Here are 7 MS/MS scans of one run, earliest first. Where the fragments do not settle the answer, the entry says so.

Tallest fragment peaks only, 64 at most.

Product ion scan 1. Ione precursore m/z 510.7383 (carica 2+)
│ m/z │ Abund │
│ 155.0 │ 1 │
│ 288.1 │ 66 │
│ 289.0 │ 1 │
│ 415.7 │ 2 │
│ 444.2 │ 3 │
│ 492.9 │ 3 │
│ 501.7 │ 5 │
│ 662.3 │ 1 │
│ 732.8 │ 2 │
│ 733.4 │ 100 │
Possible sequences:
1. [TMT6plex]-ESESAPGD: fair
Precursor neutral mass: 1019.462 Da
Annotation:
| m/z | ion |
|---|---|
| 288.1 | y3 |
| 733.4 | b5 |
| 501.7 | precursor-H2O²⁺ |

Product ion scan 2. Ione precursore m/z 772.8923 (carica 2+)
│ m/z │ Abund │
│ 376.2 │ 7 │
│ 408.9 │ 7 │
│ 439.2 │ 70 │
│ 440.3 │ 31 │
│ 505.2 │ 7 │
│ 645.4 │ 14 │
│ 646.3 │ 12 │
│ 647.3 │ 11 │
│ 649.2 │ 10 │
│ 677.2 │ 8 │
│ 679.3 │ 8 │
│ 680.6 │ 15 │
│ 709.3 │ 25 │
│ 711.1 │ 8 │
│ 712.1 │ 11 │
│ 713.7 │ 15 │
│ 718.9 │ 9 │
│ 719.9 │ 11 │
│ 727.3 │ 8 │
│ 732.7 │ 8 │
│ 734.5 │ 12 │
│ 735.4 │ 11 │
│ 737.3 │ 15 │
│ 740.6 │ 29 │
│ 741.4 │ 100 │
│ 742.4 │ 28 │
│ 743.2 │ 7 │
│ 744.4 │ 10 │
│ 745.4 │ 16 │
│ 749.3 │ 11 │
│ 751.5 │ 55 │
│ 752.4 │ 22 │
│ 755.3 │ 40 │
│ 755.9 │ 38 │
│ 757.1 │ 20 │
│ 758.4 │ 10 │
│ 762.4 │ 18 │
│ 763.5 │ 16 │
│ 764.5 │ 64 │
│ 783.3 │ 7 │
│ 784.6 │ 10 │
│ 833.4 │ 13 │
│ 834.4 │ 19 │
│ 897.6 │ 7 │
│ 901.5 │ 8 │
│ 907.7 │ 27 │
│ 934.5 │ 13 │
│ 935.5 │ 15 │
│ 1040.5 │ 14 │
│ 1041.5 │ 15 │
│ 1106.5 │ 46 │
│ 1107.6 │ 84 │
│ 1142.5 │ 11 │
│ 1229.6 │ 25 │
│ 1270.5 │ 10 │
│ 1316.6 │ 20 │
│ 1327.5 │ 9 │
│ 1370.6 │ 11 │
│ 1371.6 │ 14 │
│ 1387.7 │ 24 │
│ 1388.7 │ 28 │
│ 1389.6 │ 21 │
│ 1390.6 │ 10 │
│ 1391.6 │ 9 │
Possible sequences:
1. [TMT6plex]-SSTGSLATGDYTR: firm
Intensity explained: 19% | Bonds covered: 7 of 12 | Organism: Homo sapiens | Precursor neutral mass: 1543.770 Da | Specificity: one end was not made by the enzyme | Order not fixed by the main ion series: S1-T3, G4-S5, G9-D10, Y11-T12
Annotation:
| m/z | ion |
|---|---|
| 439.2 | y3 |
| 712.1 | y6 |
| 783.3 | y7 |
| 1040.5 | y10 |
| 505.2 | b3 |
| 649.2 | b5 |
| 762.4 | b6 |
| 833.4 | b7 |
| 934.5 | b8 |
| 1106.5 | b10 |
| 1370.6 | b12 |
| 744.4 | b6-H2O |
| 376.2 | a2 |

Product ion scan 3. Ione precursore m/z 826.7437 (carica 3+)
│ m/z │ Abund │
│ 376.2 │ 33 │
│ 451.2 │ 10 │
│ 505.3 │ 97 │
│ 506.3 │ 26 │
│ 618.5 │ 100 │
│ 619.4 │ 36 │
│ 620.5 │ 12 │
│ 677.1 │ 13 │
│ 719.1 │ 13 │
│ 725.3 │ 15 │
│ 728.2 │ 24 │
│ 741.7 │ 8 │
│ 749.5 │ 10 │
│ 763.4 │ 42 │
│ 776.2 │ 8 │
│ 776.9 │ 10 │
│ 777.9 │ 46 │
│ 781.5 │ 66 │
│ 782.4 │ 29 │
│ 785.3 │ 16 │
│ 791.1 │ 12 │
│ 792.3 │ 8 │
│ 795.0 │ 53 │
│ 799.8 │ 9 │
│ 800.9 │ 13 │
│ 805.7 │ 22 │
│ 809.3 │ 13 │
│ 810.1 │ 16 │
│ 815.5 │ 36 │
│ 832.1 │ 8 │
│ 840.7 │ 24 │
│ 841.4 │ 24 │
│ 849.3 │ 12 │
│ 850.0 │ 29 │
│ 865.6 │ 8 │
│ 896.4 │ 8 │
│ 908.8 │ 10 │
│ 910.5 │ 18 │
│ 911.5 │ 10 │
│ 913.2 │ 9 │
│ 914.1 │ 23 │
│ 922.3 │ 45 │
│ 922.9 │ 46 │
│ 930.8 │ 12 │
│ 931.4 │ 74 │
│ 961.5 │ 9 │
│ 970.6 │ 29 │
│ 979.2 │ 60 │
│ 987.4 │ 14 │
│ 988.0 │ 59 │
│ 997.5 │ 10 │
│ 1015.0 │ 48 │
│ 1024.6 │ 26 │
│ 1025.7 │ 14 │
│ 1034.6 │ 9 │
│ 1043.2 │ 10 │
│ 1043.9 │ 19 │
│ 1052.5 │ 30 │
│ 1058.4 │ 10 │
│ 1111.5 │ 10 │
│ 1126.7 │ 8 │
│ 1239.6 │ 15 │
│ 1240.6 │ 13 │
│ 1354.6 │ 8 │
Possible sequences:
1. LHISPSNM[Oxidation]TNQNTNEYLEK[TMT6plex]: firm
Intensity explained: 47% | Bonds covered: 13 of 18 | Organism: Homo sapiens | Precursor neutral mass: 2477.209 Da | Order not fixed by the main ion series: L1-I3, P5-S6, Q11-T13
Annotation:
| m/z | ion |
|---|---|
| 376.2 | y1 |
| 505.3 | y2 |
| 618.5 | y3 |
| 781.5 | y4 |
| 910.5 | y5 |
| 1024.6 | y6 |
| 741.7 | y10²⁺ |
| 792.3 | y11²⁺ |
| 865.6 | y12²⁺ |
| 922.9 | y13²⁺ |
| 1015.0 | y15²⁺ |
| 1058.4 | y16²⁺ |
| 451.2 | b4 |
| 749.5 | b7 |
| 896.4 | b8 |
| 997.5 | b9 |
| 1111.5 | b10 |
| 728.2 | b13²⁺ |
| 849.3 | b15²⁺ |
| 930.8 | b16²⁺ |
| 987.4 | b17²⁺ |
| 719.1 | b13-H2O²⁺ |
| 1043.2 | b18-H2O²⁺ |
| 1239.6 | y8 or b11 |
| 506.3 | y2+i |
| 619.4 | y3+i |
| 782.4 | y4+i |
| 911.5 | y5+i |
| 1025.7 | y6+i |

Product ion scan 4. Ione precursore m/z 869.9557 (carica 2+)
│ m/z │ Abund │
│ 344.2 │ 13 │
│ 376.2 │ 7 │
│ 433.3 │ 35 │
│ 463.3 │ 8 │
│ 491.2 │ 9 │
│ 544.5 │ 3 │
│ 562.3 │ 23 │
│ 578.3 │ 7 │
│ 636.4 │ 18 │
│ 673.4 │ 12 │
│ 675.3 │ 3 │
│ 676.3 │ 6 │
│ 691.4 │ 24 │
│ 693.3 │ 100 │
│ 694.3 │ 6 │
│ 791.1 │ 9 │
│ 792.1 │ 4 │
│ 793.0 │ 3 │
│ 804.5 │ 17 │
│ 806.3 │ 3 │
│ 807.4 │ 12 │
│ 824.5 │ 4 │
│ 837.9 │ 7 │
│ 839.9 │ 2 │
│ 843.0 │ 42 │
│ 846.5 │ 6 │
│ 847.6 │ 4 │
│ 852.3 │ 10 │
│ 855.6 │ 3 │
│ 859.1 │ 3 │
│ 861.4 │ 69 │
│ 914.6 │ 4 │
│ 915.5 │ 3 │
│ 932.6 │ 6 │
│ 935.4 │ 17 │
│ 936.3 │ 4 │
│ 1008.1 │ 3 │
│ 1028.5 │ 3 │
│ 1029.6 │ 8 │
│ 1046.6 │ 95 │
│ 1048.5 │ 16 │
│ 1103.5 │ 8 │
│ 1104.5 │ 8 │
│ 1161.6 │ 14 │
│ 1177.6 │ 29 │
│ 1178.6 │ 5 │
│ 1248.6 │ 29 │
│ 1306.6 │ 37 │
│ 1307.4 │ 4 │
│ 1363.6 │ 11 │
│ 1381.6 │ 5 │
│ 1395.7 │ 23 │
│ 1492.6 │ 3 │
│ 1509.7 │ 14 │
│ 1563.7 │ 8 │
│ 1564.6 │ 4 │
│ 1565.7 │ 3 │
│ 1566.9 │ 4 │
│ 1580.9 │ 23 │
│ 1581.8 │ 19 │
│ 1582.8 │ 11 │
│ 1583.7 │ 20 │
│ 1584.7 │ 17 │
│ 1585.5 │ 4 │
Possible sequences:
1. [TMT6plex]-NFSDNQLQ[Deamidated]EGK[TMT6plex]: firm
Intensity explained: 71% | Bonds covered: 10 of 10 | Organism: Homo sapiens | Precursor neutral mass: 1737.897 Da | Order not fixed by the main ion series: none
Annotation:
| m/z | ion |
|---|---|
| 376.2 | y1 |
| 433.3 | y2 |
| 562.3 | y3 |
| 691.4 | y4 |
| 804.5 | y5 |
| 932.6 | y6 |
| 1046.6 | y7 |
| 1161.6 | y8 |
| 1248.6 | y9 |
| 1395.7 | y10 |
| 344.2 | b1 |
| 491.2 | b2 |
| 578.3 | b3 |
| 693.3 | b4 |
| 807.4 | b5 |
| 935.4 | b6 |
| 1048.5 | b7 |
| 1177.6 | b8 |
| 1306.6 | b9 |
| 1363.6 | b10 |
| 544.5 | y3-H2O |
| 673.4 | y4-H2O |
| 914.6 | y6-H2O |
| 1028.5 | y7-H2O |
| 1029.6 | y7-NH3 |
| 675.3 | b4-H2O |
| 676.3 | b4-NH3 |
| 463.3 | a2 |
| 861.4 | precursor-H2O²⁺ |
| 694.3 | b4+i |
| 936.3 | b6+i |
| 1178.6 | b8+i |
| 1307.4 | b9+i |

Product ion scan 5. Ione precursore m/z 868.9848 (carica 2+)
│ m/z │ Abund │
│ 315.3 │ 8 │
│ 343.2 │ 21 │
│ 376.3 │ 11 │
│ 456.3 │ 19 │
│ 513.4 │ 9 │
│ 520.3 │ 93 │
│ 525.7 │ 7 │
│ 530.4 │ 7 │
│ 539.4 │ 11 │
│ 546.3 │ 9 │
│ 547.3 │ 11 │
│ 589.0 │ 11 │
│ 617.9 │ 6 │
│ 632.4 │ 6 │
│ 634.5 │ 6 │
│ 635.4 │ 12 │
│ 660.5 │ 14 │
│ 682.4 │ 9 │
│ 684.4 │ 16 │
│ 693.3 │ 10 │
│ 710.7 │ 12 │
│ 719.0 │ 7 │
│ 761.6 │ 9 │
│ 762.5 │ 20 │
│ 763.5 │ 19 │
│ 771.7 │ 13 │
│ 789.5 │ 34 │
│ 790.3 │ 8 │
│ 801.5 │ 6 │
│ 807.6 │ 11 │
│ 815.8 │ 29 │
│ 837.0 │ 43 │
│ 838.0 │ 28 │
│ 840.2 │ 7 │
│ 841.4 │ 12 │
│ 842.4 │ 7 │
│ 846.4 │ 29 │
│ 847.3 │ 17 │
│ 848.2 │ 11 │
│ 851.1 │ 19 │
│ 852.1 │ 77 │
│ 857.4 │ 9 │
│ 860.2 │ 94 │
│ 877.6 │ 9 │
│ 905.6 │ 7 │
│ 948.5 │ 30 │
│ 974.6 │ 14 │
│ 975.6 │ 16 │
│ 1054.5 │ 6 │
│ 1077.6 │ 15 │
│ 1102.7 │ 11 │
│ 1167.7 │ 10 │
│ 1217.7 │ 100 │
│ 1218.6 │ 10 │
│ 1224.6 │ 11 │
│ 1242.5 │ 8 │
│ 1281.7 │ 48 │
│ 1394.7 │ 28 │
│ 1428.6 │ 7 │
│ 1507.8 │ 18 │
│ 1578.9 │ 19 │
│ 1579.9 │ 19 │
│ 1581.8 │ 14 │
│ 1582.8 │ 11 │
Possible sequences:
1. [TMT6plex]-LLGFEANGAN[Deamidated]GSK[TMT6plex]: firm
Intensity explained: 52% | Bonds covered: 10 of 12 | Organism: Homo sapiens | Precursor neutral mass: 1735.955 Da | Order not fixed by the main ion series: G8-A9, G11-S12
Annotation:
| m/z | ion |
|---|---|
| 376.3 | y1 |
| 520.3 | y3 |
| 635.4 | y4 |
| 763.5 | y6 |
| 877.6 | y7 |
| 948.5 | y8 |
| 1077.6 | y9 |
| 539.4 | y9²⁺ |
| 1224.6 | y10 |
| 1281.7 | y11 |
| 1394.7 | y12 |
| 343.2 | b1 |
| 456.3 | b2 |
| 513.4 | b3 |
| 660.5 | b4 |
| 789.5 | b5 |
| 974.6 | b7 |
| 1102.7 | b9 |
| 1217.7 | b10 |
| 530.4 | y9-H2O²⁺ |
| 315.3 | a1 |
| 632.4 | a4 |
| 860.2 | precursor-H2O²⁺ |
| 790.3 | b5+i |
| 1218.6 | b10+i |

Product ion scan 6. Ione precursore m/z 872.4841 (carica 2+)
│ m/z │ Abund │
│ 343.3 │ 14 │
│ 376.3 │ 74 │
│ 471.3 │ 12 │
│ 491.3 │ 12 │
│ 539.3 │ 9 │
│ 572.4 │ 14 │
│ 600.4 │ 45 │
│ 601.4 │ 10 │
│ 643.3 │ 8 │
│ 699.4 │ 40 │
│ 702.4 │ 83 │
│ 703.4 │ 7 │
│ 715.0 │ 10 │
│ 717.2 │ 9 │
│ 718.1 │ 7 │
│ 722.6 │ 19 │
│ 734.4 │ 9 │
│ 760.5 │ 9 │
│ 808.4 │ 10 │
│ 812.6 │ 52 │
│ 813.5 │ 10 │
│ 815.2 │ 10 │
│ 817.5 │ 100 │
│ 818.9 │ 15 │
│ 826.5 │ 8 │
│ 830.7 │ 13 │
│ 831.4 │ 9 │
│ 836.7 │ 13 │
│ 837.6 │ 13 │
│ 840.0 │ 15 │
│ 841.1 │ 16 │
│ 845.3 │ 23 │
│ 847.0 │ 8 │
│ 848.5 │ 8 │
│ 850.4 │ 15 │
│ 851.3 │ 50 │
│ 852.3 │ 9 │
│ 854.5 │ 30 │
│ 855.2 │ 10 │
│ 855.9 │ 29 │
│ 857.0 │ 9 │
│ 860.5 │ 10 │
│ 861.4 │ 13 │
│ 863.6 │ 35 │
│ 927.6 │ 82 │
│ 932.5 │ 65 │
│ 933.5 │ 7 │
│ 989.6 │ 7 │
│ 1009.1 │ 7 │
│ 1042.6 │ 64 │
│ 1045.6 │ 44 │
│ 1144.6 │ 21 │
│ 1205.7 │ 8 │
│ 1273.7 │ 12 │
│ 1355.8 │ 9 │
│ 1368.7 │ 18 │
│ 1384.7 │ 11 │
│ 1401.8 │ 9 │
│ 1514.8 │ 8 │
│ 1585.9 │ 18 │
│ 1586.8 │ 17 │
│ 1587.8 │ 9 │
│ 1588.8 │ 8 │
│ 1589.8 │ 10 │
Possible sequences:
1. [TMT6plex]-LQEVLN[Deamidated]DYYK[TMT6plex]: firm
Intensity explained: 62% | Bonds covered: 9 of 9 | Organism: Homo sapiens | Precursor neutral mass: 1742.954 Da | Order not fixed by the main ion series: none
Annotation:
| m/z | ion |
|---|---|
| 376.3 | y1 |
| 539.3 | y2 |
| 702.4 | y3 |
| 817.5 | y4 |
| 932.5 | y5 |
| 1045.6 | y6 |
| 1144.6 | y7 |
| 1273.7 | y8 |
| 1401.8 | y9 |
| 343.3 | b1 |
| 471.3 | b2 |
| 600.4 | b3 |
| 699.4 | b4 |
| 812.6 | b5 |
| 927.6 | b6 |
| 1042.6 | b7 |
| 1205.7 | b8 |
| 1368.7 | b9 |
| 1384.7 | y9-NH3 |
| 572.4 | a3 |
| 863.6 | precursor-H2O²⁺ |
| 601.4 | b3+i |
| 703.4 | y3+i |
| 813.5 | b5+i |
| 933.5 | y5+i |

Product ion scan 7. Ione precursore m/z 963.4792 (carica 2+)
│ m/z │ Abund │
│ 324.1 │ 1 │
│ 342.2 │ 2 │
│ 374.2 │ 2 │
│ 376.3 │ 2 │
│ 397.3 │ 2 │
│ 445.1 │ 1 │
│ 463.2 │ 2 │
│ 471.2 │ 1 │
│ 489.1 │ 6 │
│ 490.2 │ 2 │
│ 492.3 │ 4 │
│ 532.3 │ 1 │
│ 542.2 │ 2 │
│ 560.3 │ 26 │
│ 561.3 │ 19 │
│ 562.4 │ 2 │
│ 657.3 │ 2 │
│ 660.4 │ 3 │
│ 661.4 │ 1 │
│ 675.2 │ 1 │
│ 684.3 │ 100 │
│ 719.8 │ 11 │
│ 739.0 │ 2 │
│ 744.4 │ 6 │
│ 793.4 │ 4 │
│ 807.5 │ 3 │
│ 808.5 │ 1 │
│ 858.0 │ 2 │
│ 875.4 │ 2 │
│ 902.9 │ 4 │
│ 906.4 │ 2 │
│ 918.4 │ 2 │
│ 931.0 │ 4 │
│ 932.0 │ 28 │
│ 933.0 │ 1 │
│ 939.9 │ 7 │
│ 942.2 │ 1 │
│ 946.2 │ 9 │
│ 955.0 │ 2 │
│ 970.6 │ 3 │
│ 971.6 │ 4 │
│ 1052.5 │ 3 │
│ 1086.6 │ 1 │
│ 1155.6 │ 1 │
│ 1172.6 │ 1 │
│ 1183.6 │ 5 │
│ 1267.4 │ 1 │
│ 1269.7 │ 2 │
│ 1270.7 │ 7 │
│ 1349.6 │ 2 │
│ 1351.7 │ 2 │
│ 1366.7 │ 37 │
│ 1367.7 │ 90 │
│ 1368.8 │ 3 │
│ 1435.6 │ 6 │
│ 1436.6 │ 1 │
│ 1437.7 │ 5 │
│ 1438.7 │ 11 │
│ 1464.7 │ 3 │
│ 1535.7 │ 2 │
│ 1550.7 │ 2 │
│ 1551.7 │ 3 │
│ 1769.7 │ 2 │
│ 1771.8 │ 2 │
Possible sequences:
1. DPEFAPPSDYFVGQK[TMT6plex]: firm
Intensity explained: 50% | Bonds covered: 10 of 14 | Organism: Homo sapiens | Precursor neutral mass: 1924.944 Da | Order not fixed by the main ion series: P2-E3, P7-D9, G13-Q14
Annotation:
| m/z | ion |
|---|---|
| 376.3 | y1 |
| 561.3 | y3 |
| 660.4 | y4 |
| 807.5 | y5 |
| 970.6 | y6 |
| 1269.7 | y9 |
| 1366.7 | y10 |
| 684.3 | y10²⁺ |
| 1437.7 | y11 |
| 719.8 | y11²⁺ |
| 906.4 | y14²⁺ |
| 342.2 | b3 |
| 489.1 | b4 |
| 560.3 | b5 |
| 657.3 | b6 |
| 1550.7 | b14 |
| 324.1 | b3-H2O |
| 542.2 | b5-H2O |
| 490.2 | b4+i |
| 562.4 | y3+i |
| 661.4 | y4+i |
| 808.5 | y5+i |
| 1551.7 | b14+i |

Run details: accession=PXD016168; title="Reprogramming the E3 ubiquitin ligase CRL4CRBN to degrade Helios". The sample was obtained from Homo sapiens. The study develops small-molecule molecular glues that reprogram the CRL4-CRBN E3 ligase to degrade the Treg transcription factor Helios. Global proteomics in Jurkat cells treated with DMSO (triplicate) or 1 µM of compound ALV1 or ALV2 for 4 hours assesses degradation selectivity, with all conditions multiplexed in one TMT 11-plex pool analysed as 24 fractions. Recorded for this sample: run type: fraction series; strain: Jurkat; material: cells; health: T-cell acute lymphoblastic leukemia cell line; time: 4 hours; tmt channels: vehicle (DMSO) x3, ALV1 1 µM, ALV2 1 µM; fraction: 7. Protein cleavage by trypsin. MS instrument: Orbitrap Fusion Lumos | fragmentation: CID. Fragment tolerance: 0.5 m/z.